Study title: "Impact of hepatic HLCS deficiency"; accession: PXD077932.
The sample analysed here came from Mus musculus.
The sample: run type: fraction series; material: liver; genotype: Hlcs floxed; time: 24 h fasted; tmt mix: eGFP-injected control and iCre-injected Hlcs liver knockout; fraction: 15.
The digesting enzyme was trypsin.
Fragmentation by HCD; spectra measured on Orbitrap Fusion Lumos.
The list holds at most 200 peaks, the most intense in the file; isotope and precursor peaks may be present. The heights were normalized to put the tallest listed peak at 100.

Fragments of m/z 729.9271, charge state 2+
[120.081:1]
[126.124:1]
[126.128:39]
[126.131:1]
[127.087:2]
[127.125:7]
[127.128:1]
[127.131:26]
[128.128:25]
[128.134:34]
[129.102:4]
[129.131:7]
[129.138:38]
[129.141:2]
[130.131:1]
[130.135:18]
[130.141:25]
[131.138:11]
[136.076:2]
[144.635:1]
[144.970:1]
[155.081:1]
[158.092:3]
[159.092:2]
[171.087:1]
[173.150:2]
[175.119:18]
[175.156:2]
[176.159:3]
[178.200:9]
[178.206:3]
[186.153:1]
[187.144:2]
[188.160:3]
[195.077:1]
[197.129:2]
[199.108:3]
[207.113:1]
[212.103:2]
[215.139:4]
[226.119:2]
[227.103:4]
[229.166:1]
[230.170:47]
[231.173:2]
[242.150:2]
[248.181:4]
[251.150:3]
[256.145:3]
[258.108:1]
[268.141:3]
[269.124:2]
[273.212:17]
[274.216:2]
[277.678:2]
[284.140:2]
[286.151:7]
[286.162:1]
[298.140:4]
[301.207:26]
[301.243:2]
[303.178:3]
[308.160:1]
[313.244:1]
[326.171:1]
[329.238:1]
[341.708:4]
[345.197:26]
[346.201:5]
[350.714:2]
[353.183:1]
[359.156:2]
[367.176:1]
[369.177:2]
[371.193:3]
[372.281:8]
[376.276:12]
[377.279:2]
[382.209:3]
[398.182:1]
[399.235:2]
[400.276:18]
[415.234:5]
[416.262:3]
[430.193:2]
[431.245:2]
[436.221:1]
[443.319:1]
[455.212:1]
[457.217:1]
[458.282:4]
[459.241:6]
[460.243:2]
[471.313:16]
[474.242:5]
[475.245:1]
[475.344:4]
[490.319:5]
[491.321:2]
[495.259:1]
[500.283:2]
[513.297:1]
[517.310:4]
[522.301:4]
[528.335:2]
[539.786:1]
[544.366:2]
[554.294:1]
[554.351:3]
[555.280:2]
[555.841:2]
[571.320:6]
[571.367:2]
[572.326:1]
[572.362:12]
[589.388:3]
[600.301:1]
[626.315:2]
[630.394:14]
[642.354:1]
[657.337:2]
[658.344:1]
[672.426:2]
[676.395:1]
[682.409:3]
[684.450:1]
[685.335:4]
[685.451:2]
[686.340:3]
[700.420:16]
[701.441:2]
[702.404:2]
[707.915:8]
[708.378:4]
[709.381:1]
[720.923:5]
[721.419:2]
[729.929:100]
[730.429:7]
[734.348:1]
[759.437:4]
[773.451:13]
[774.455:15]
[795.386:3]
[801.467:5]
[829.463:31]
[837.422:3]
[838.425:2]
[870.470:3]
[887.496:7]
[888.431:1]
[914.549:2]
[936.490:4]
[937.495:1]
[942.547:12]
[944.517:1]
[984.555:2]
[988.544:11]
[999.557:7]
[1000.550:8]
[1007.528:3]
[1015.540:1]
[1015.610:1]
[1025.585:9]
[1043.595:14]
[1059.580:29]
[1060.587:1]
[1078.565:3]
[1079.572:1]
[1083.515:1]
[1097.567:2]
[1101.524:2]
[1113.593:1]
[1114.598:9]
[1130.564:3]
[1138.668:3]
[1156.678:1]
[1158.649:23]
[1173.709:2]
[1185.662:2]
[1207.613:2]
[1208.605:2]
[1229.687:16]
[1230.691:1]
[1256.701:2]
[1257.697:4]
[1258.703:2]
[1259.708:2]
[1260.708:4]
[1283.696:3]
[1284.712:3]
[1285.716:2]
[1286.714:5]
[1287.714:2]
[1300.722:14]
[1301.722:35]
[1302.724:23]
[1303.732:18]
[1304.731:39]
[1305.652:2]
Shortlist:
1) (tmt)-AVATQELTLQR - firm
PTMs: a TMT 6/10/11-plex tag on the N-terminus
Molecular formula: C60[13C]4H112N17[15N]O20
Theoretical neutral mass: 1457.8405 Da
Mass error: -0.6 ppm
Matched intensity: 60%
Backbone bonds with an ion: 10 of 10
Protein: Activator of 90 kDa heat shock protein ATPase homolog 2 (Ahsa2, Q8N9S3)
Organism: Mus musculus
Order taken from the database: none
Ions assigned: 729.929 prec^2; 230.170 whole tag; 126.128 tag reporter; 129.138 tag reporter; 128.134 tag reporter; 829.463 b6; 1059.580 y9; 301.207 b1; 127.131 tag reporter; 130.141 tag reporter; 128.128 tag reporter; 1158.649 y10; 130.135 tag reporter; 175.119 y1; 400.276 b2; 273.212 a1; 700.420 b5; 471.313 b3; 1043.595 b8; 630.394 y5; 572.362 b4; 942.547 b7; 988.544 y8; 131.138 tag reporter; 1025.585 b8-H2O; 372.281 a2; 730.429 prec^2+i; 129.131 tag reporter; 887.496 y7; 127.125 tag reporter; 286.151 y2-NH3; 571.320 y10-NH3^2; 801.467 a6; 720.923 prec-H2O^2; 759.437 y6; 215.139 internal-LT; 517.310 y4; 303.178 y2; 682.409 b5-H2O; 1138.668 b9-H2O; 416.262 y3; 158.092 y1-NH3; 870.470 y7-NH3; 554.351 b4-H2O; 371.193 internal-QEL; 242.150 internal-LQ; 721.419 prec-H2O^2+i; 197.129 internal-LT-H2O; 231.173 whole tag+i; 399.235 y3-NH3; 359.156 internal-TQE; 187.144 internal-LT-CO; 672.426 a5; 129.141 tag reporter; 500.283 y4-NH3; 544.366 a4; 430.193 internal-ATQE; 914.549 a7; 274.216 a1+i; 443.319 a3; 258.108 internal-QE; 1060.587 y9+i; 126.124 tag reporter; 127.128 tag reporter; 353.183 internal-QEL-H2O; 130.131 tag reporter; 1156.678 b9; 126.131 tag reporter